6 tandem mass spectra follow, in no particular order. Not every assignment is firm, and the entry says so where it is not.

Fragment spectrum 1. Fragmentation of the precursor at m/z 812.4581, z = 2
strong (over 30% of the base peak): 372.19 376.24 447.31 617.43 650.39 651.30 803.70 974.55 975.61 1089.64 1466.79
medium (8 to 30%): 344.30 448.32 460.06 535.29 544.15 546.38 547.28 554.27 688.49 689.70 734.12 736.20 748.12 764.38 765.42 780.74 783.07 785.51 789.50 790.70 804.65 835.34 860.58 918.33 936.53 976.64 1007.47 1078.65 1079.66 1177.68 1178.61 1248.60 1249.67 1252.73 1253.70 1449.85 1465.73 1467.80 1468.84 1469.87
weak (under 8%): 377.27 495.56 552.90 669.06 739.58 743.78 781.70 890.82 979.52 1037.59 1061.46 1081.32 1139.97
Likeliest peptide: no peptide assigned

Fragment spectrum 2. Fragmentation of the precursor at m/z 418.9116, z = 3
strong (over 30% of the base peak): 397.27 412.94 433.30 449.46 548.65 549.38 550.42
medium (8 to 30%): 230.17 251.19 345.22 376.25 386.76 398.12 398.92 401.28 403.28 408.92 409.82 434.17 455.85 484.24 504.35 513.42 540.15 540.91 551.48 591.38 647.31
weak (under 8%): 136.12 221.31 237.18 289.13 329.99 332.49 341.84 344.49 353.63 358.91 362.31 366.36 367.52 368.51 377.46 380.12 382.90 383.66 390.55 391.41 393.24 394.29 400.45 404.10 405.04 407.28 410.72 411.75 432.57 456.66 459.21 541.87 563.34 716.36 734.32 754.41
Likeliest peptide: [+229.1629]-DRYSAGK[+229.1629]
Confidence in the match: 95%
Modified residues: a TMT 6/10/11-plex tag on the N-terminus and a TMT 6/10/11-plex tag on K7
Molecular formula: C49[13C]8H93N13[15N]2O16
Error: -0.3 ppm
Bond coverage: 5 of 6
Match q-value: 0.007
Taxon: Homo sapiens
Labelled peaks: {"433.30": "y2 +GK[+229.1629]", "504.35": "y3 +A", "591.38": "y4 +S", "754.41": "y5 +Y", "455.85": "y6++ +R", "345.22": "b1 +[+229.1629]-D", "251.19": "b2++ +R", "484.24": "b2-NH3", "647.31": "b3-NH3", "376.25": "y1 or b4++", "412.94": "p-H2O+++", "136.12": "immonium Y", "434.17": "y2 isotope"}

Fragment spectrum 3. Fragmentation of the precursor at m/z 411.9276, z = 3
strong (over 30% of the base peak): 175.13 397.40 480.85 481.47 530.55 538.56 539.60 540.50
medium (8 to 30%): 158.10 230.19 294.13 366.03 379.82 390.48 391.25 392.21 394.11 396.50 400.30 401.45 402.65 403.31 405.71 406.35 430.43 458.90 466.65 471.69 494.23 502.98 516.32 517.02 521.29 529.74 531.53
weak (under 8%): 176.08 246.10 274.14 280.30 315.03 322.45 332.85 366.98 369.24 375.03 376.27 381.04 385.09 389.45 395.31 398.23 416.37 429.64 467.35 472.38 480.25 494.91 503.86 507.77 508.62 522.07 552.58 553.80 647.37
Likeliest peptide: [+229.1629]-K[+229.1629]GSQTVR
Confidence in the match: 85%
Modified residues: a TMT 6/10/11-plex tag on the N-terminus and a TMT 6/10/11-plex tag on K1
Molecular formula: C47[13C]8H98N14[15N]2O15
Error: +0.2 ppm
Bond coverage: 4 of 6
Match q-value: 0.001
Taxon: Homo sapiens
Labelled peaks: {"175.13": "y1 +R", "274.14": "y2 +V", "647.37": "y6", "294.13": "b1++ +[+229.1629]-K[+229.1629]", "430.43": "b4++ +GSQ", "480.85": "b5++ +T", "530.55": "b6++ +V", "158.10": "y1-NH3"}

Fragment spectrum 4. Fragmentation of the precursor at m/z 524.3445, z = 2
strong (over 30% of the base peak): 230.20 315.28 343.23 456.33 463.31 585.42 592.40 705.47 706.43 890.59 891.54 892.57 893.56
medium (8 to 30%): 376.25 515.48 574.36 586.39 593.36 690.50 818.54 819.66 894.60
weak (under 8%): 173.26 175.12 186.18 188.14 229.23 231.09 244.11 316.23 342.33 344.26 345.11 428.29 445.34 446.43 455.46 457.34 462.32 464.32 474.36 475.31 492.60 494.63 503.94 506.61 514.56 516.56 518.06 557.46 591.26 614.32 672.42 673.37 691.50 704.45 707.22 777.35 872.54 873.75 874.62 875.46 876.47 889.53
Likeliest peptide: not identified

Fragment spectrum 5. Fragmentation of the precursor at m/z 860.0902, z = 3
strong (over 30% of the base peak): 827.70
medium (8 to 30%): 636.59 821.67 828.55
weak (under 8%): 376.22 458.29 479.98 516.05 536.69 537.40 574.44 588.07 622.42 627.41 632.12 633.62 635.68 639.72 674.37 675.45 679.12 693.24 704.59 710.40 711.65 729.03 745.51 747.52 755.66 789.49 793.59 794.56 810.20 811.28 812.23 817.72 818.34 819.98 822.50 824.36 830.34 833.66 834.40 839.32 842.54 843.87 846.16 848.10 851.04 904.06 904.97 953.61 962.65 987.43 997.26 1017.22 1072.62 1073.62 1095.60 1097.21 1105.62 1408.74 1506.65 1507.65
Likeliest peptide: unknown

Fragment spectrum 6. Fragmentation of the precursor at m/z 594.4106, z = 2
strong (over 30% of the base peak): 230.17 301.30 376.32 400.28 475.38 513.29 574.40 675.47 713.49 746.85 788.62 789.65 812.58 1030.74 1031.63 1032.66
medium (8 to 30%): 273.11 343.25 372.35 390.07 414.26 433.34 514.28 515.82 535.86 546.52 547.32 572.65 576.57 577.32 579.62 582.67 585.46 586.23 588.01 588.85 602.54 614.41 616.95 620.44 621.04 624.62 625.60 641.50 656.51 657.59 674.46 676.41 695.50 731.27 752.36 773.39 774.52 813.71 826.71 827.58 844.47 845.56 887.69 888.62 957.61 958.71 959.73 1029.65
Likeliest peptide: [+229.1629]-AVLTVVK[+229.1629]
Confidence in the match: 90%
Modified residues: a TMT 6/10/11-plex tag on the N-terminus and a TMT 6/10/11-plex tag on K7
Molecular formula: C50[13C]8H104N10[15N]2O13
Error: +1.0 ppm
Bond coverage: 6 of 6
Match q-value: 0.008
Taxon: Homo sapiens
Labelled peaks: {"376.32": "y1 +K[+229.1629]", "475.38": "y2 +V", "574.40": "y3 +V", "675.47": "y4 +T", "788.62": "y5 +L", "887.69": "y6 +V", "301.30": "b1 +[+229.1629]-A", "400.28": "b2 +V", "513.29": "b3 +L", "614.41": "b4 +T", "713.49": "b5 +V", "812.58": "b6 +V", "695.50": "b5-H2O", "372.35": "a2", "585.46": "p-H2O++", "514.28": "b3 isotope", "676.41": "y4 isotope", "789.65": "y5 isotope", "813.71": "b6 isotope"}

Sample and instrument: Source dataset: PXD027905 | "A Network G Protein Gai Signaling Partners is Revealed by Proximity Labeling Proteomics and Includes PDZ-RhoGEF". The sample comes from Homo sapiens. The proteins had been digested by trypsin. Which instrument and fragmentation? Orbitrap Fusion and CID. Low-resolution MS/MS; allow 0.5 m/z on fragment masses.